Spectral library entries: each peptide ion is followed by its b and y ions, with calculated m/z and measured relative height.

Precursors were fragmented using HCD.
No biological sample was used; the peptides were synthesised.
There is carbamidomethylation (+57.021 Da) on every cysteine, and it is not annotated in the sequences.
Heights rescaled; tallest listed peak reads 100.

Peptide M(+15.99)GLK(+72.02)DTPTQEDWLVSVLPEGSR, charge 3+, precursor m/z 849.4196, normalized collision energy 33
175.12	21	y1
205.06	5	b2
273.14	3	y5++
318.15	9	b3
319.17	13	y3
329.68	3	y6++
448.22	3	y4
518.26	18	b4
545.27	77	y5
595.27	5	b10++
633.29	9	b5
658.35	49	y6
734.34	34	b6
745.83	14	b12++
757.42	28	y7
844.45	100	y8
932.44	9	b8
943.52	76	y9
957.48	3	y17++
1056.60	20	y10
1060.50	7	b9
1189.54	8	b10
1242.68	6	y11
1304.57	46	b11
1357.71	6	y12
1490.65	8	b12

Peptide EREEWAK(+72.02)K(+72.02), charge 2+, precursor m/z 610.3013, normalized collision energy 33
219.13	100	y1
286.15	4	b2
415.19	5	b3
419.25	83	y2
490.29	7	y3
501.24	3	b7++
544.24	35	b4
676.37	1	y4
730.32	33	b5
801.35	75	b6
1001.47	74	b7

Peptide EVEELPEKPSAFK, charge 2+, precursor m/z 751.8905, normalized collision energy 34
147.11	13	y1
229.12	31	b2
294.18	2	y2
339.20	2	y6++
358.16	32	b3
487.20	4	b4
600.29	3	b5
1145.62	100	y10
1373.73	3	y12

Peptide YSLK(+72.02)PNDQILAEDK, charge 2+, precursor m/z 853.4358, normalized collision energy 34
147.11	4	y1
251.10	14	b2
262.14	8	y2
364.19	4	b3
391.18	4	y3
462.22	10	y4
564.30	4	b4
571.79	6	y10++
575.30	18	y5
671.85	6	y11++
688.39	7	y6
816.45	5	y7
931.47	5	y8
1045.52	5	y9
1142.57	100	y10
1342.68	7	y11
1455.77	2	y12
1542.80	1	y13

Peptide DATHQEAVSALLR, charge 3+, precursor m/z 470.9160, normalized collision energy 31
175.12	21	y1
187.07	18	b2
236.67	1	y4++
280.18	4	y5++
288.12	1	b3
288.20	16	y2
329.72	1	y6++
341.64	5	b6++
377.16	8	b7++
401.29	24	y3
425.18	5	b4
426.70	1	b8++
472.32	23	y4
553.24	13	b5
559.36	100	y5
562.31	1	y10++
612.84	4	y11++
648.36	1	y12++
658.42	18	y6
682.28	25	b6
729.46	5	y7
753.32	37	b7
852.38	6	b8
858.50	2	y8
939.42	1	b9
986.56	3	y9
1123.54	1	b11

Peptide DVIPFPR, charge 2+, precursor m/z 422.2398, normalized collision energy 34
175.12	12	y1
215.10	24	b2
258.65	10	y4++
272.17	17	y2
328.19	1	b3
419.24	8	y3
516.29	100	y4
629.38	13	y5

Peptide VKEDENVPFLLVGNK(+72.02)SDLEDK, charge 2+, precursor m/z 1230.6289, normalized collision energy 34
147.11	16	y1
262.14	18	y2
357.21	10	b3
472.24	12	b4
504.27	21	y4
601.28	12	b5
706.33	26	y6
715.33	33	b6
814.39	57	b7
906.44	21	y7
1077.51	76	y9
1171.60	11	b10
1176.57	35	y10
1289.66	28	y11
1402.74	9	y12
1646.86	100	y14